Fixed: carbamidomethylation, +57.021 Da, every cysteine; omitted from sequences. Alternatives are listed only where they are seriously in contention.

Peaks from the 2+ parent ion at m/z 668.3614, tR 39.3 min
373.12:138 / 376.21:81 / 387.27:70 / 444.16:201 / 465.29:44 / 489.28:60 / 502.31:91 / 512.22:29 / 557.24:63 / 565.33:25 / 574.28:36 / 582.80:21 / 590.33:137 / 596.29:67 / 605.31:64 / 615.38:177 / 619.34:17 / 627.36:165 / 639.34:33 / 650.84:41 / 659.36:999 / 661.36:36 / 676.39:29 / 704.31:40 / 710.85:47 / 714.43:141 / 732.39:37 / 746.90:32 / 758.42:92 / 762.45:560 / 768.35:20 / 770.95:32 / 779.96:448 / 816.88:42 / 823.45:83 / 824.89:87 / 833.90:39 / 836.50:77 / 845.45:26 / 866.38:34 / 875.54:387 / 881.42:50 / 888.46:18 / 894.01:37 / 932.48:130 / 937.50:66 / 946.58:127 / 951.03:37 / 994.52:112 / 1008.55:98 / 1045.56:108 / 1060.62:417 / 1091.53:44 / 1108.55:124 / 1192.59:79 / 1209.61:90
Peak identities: y3 +LVR 387.27, y4 +D 502.31, y5 +L 615.38, y6 +F 762.45, y7 +L 875.54, y8 +A 946.58, y9 +N 1060.62, b3-NH3 373.12, b4-NH3 444.16, b5-NH3 557.24, b6-NH3 704.31, precursor-H2O++ 659.36
Suggested sequence: QM(+15.99)NALFLDLVR (almost certain)
Mods: oxidation on M2 | Formula: C59H98N16O17S | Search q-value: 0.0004 | Neutral mass: 1334.708 Da

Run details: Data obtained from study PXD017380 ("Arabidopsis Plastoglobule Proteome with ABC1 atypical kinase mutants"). Sample origin: Arabidopsis thaliana. Recorded for this sample: strain: Col-0; time: 2.5 weeks growth; medium: soil, 16 hour photoperiod. Proteins were digested with trypsin. Source instrument: Q Exactive.